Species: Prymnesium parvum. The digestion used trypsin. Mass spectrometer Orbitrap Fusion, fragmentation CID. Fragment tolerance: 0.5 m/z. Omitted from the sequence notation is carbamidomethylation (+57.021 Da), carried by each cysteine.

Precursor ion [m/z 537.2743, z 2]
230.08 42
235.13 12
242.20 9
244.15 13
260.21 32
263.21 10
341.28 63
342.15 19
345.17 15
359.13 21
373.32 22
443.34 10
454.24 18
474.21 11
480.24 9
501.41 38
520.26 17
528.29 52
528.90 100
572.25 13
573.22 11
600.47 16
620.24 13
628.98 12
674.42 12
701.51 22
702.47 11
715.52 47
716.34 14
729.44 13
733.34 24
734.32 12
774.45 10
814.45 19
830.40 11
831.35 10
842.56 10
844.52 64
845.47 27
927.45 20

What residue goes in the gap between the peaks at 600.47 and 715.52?
Here the gap is 115.05, a match for aspartate (D) with its residue mass of 115.03.

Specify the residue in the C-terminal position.
Lysine, K.

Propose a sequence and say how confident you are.
NDEDVQILK, firm, 99%

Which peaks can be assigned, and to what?
230.08	b2
242.20	y2-18
260.21	y2
359.13	b3
373.32	y3
474.21	b4
501.41	y4
528.29	prec-18^2
600.47	y5
715.52	y6
716.34	y6 13C
814.45	b7
844.52	y7
845.47	y7 13C
927.45	b8